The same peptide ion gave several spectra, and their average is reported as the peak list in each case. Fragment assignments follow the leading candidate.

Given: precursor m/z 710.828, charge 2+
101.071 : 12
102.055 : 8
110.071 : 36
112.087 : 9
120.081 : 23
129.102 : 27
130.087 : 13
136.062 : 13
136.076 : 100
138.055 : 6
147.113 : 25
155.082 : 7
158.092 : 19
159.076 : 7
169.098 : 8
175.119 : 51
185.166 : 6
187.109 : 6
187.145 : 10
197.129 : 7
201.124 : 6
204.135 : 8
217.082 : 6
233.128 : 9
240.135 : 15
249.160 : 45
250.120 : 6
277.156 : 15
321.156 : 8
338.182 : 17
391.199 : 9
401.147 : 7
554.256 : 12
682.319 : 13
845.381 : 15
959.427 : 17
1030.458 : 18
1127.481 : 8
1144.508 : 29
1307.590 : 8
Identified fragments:
175.12	y1
338.18	y2
554.26	y4
682.32	y5
845.38	y6
959.43	y7
1030.46	y8
1144.51	y9
277.16	b2
391.20	b3
158.09	y1-NH3
321.16	y2-NH3
1127.48	y9-NH3
249.16	a2
217.08	internal-SE
101.07	imm Q
102.06	imm E
112.09	imm R-NH3
136.08	imm Y
Interpretation: IYNANYQSEYR
Match confidence: firm
Formula: C63H89N17O21
Share of listed intensity explained: 62%
Protein: Aminopeptidase N (pepN, P04825)
Protein positions: 659-669

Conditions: Species sampled: Escherichia coli. Peptides were fragmented with HCD.